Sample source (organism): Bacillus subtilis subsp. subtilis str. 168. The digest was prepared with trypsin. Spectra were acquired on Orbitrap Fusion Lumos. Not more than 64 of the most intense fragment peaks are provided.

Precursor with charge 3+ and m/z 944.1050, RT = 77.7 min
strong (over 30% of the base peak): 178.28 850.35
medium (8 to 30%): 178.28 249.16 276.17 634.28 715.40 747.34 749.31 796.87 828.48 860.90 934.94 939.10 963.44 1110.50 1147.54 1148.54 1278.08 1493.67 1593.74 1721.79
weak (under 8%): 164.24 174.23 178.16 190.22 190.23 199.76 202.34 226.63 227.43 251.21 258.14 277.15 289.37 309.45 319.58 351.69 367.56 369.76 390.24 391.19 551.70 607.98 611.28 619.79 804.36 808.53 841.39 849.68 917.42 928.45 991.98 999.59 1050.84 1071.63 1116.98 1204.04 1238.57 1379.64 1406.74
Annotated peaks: 276.17 (y2 +TR), 391.19 (y3 +D), 634.28 (y5 +EN), 749.31 (y6 +D), 850.35 (y7 +T), 963.44 (y8 +I), 1110.50 (y9 +F), 1238.57 (y10 +Q), 619.79 (y10^2), 1204.04 (y20^2), 277.15 (b2 +LY), 1493.67 (b12), 747.34 (b12^2), 796.87 (b13^2 +V), 860.90 (b14^2 +Q), 1278.08 (b21^2), 249.16 (a2)
Interpretation: LYFNALQHDFEDVQFITDENDTR
ID confidence: 0.99
Next best: none close
Error: +1.8 ppm
Share of listed intensity explained: 41%
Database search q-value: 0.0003
Source protein: Uncharacterized protein YncE (yncE, P94495)
Location: 126-148
Neutral mass: 2829.293 Da
Order taken from the database: L1-Y2, N4-D12, E19-N20, T22-R23